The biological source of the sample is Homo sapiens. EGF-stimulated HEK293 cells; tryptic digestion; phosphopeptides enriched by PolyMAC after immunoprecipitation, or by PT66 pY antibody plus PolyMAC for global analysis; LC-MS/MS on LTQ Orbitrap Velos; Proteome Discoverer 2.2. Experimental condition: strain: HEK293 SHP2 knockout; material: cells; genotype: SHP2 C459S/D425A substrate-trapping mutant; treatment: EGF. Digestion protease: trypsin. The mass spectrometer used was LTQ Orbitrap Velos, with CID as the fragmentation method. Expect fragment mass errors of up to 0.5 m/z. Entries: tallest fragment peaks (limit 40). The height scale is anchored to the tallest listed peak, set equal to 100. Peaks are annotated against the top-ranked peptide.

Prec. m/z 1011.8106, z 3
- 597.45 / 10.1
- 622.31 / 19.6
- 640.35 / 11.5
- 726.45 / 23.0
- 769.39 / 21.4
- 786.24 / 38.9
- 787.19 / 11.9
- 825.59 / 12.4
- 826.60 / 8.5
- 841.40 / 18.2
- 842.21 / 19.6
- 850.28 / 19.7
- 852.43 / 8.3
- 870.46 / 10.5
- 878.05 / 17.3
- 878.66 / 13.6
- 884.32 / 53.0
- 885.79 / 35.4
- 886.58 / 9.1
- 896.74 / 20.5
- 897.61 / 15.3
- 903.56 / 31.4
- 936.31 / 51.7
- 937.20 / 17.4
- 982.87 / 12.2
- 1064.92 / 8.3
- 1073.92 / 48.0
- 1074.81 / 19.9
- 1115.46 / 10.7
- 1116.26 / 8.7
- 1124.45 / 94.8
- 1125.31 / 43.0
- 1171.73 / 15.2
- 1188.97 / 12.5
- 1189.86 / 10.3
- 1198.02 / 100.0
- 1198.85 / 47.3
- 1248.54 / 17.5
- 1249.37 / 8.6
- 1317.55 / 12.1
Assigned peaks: {"y(5)": 597.45, "y(6)": 726.45, "y(7)": 825.59, "y(8)": 896.74, "y(10)": 1171.73, "y(14)++": 786.24, "y(15)++": 850.28, "y(16)++": 885.79, "y(17)++": 936.31, "y(19)++": 1073.92, "y(20)++": 1124.45, "y(21)++": 1198.02, "y(22)++": 1248.54, "b(7)": 640.35, "y(8)-H2O": 878.66, "b(7)-H2O": 622.31, "b(8)-H2O": 769.39, "b(9)-H2O": 870.46, "b(13)-H2O": 1317.55, "y(7) isotope": 826.60}
Likeliest peptide: C[Pyro-carbamidomethyl]PSGPGTFTFQTAQGNDIFQAVETAIHR - very low
Precursor neutral mass: 3032.410 Da